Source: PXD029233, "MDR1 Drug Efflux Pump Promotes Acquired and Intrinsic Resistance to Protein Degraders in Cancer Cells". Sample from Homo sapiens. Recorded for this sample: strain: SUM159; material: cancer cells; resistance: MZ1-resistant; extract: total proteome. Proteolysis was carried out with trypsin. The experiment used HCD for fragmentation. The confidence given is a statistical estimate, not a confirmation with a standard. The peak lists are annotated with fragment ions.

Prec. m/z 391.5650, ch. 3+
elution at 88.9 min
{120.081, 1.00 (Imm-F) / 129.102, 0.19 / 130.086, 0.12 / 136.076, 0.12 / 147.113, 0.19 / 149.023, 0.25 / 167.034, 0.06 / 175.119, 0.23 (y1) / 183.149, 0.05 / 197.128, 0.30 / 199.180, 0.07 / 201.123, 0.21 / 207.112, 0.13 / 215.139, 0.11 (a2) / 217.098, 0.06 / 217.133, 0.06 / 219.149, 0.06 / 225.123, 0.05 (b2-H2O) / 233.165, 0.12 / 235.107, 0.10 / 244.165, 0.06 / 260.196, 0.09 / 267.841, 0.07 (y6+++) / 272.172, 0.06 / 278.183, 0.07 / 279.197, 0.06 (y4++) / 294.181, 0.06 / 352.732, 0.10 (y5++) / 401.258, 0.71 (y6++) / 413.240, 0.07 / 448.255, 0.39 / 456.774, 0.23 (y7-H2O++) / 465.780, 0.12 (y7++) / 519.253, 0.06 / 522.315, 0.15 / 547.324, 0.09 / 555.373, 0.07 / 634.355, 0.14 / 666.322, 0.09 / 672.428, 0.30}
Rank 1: ELEPFLLRR, probability 0.99
Calculated mass: 1171.6713 Da | Precursor mass error: +1.6 ppm | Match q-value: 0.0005 | Protein match: Chromodomain-helicase-DNA-binding protein 1 (CHD1, O14646) | Measured neutral mass: 1171.673 Da | Residues whose order the peaks leave open: E1-L2, L6-R8